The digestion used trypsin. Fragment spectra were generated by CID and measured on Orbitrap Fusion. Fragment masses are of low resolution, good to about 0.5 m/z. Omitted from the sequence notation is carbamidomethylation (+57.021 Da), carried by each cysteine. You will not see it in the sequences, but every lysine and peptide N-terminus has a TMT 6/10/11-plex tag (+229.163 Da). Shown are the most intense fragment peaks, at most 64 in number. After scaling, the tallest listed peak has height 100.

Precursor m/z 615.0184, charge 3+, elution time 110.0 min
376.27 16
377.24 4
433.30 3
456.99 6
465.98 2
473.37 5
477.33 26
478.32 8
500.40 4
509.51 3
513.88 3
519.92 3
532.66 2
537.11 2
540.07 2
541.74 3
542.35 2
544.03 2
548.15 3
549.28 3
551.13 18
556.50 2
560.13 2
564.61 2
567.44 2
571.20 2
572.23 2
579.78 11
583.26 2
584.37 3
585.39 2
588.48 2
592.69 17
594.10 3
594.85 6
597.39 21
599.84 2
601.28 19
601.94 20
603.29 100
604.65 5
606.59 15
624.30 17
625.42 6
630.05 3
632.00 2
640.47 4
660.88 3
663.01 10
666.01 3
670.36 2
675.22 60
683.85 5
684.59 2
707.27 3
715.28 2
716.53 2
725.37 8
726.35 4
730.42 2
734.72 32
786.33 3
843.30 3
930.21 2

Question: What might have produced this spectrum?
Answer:
1. QILMASGSTTFTK | 99%

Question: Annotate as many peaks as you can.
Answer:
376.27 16 y1
377.24 4 y1 isotope
433.30 3 ?
456.99 6 ?
465.98 2 ?
473.37 5 ?
477.33 26 y2
478.32 8 y2 isotope
500.40 4 ?
509.51 3 ?
513.88 3 ?
519.92 3 ?
532.66 2 ?
537.11 2 ?
540.07 2 ?
541.74 3 ?
542.35 2 ?
544.03 2 ?
548.15 3 ?
549.28 3 ?
551.13 18 ?
556.50 2 ?
560.13 2 ?
564.61 2 ?
567.44 2 ?
571.20 2 ?
572.23 2 ?
579.78 11 ?
583.26 2 ?
584.37 3 b3
585.39 2 ?
588.48 2 ?
592.69 17 ?
594.10 3 ?
594.85 6 ?
597.39 21 ?
599.84 2 ?
601.28 19 b10-H2O²⁺
601.94 20 ?
603.29 100 ?
604.65 5 ?
606.59 15 ?
624.30 17 y3
625.42 6 y3 isotope
630.05 3 ?
632.00 2 ?
640.47 4 ?
660.88 3 ?
663.01 10 ?
666.01 3 ?
670.36 2 ?
675.22 60 b11-H2O²⁺
683.85 5 ?
684.59 2 ?
707.27 3 ?
715.28 2 b4
716.53 2 ?
725.37 8 y4
726.35 4 y4 isotope
730.42 2 ?
734.72 32 b12²⁺
786.33 3 b5
843.30 3 ?
930.21 2 ?

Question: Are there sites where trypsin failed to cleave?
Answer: It has none.

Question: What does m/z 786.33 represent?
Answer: m/z 786.33 = b5; the first 5 residues (QILMA), charge 1+.